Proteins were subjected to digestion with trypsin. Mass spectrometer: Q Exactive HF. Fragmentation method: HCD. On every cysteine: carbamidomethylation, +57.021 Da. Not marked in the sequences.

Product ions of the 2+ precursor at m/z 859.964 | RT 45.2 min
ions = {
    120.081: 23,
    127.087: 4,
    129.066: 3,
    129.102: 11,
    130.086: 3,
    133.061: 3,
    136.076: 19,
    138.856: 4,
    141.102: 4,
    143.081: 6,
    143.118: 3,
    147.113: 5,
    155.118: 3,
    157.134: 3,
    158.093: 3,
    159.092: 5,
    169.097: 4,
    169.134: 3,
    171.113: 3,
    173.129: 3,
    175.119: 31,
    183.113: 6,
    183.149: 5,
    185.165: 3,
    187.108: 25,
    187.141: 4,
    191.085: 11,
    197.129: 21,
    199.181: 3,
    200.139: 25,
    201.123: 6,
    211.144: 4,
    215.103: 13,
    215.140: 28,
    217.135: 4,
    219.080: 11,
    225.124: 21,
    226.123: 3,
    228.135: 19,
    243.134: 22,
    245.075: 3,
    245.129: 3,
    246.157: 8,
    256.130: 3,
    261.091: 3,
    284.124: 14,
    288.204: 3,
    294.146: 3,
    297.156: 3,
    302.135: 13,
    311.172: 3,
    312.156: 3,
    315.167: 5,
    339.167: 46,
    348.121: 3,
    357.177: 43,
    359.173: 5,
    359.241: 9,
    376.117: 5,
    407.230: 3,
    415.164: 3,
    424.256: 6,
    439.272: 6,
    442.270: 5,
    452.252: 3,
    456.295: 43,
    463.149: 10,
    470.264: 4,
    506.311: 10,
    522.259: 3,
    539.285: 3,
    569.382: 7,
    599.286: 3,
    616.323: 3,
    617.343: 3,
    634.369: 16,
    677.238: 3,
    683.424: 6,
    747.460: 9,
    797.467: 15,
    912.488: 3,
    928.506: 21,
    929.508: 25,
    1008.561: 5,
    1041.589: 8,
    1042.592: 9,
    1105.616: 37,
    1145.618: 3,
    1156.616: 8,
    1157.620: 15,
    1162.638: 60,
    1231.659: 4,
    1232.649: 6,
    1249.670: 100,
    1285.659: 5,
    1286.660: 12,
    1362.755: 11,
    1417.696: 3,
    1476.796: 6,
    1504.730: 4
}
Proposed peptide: ELNISGPFNIQFLAR [very high, 99%]
Modifications: none
Elemental formula: C79H123N21O22
Monoisotopic mass: 1717.9152 Da
Explained intensity: 55%
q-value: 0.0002
Measured neutral mass: 1717.913 Da
Order not fixed by the main ion series: E1-L2, F8-N9
Fragment ions:
120.081,imm. F
158.093,y1-NH3
173.129,internal IS-CO
175.119,y1
183.113,internal IS-H2O
200.139,internal LN-CO
201.123,internal IS
215.140,a2
217.135,internal PF-CO
225.124,b2-H2O
228.135,internal LN
243.134,b2
245.129,internal PF
246.157,y2
297.156,internal NIS-H2O
315.167,internal NIS
339.167,b3-H2O
357.177,b3
359.173,internal PFN
359.241,y3
452.252,b4-H2O
470.264,b4
506.311,y4
539.285,b5-H2O
617.343,y5-NH3
634.369,y5
747.460,y6
1008.561,y8
1105.616,y9
1145.618,y10-NH3
1162.638,y10
1231.659,y11-H2O
1232.649,y11-NH3
1249.670,y11
1362.755,y12
1476.796,y13
Probably mixed in: DVSMEDIMNNLPALR (2+, m/z 859.41): b2 215.103, y2 288.204, b3 302.135, y4 456.295, y5 569.382, y6 683.424, y7 797.467, y8 928.506, y9 1041.589, y10 1156.616, y11 1285.659